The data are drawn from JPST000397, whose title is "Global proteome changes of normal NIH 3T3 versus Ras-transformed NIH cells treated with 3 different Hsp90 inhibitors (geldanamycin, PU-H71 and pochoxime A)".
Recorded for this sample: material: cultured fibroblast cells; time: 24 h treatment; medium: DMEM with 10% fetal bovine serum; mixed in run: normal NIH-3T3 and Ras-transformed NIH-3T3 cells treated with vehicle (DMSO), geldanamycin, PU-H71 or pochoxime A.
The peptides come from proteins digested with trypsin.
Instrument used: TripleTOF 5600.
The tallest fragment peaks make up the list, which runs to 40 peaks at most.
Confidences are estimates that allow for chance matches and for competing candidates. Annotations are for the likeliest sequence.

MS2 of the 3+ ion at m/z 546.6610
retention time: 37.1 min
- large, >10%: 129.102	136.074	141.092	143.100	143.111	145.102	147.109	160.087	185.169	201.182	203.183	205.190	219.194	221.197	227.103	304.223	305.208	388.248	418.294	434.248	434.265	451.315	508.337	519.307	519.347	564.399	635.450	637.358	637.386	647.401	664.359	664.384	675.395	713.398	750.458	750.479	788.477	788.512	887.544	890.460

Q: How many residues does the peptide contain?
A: 9 amino acid residues.

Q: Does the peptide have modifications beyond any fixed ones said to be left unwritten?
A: Yes. What should be reported: an iTRAQ 8-plex tag on the N-terminus and an iTRAQ 8-plex tag on K9.

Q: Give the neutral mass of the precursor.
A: Result 1636.961 Da; calc: (m/z − 1.00728) × 3.

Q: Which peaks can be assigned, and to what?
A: 451.315: y1 +K[iTRAQ8plex], 564.399: y2 +L, 418.294: b1 +[iTRAQ8plex]-I, 664.359: b3 +MD, 890.460: b5 +PE, 305.208: tag ion

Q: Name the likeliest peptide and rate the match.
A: [iTRAQ8plex]-IMDPEIALK[iTRAQ8plex]
Confidence: confident, 99%

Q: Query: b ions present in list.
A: b1, b3 and b5.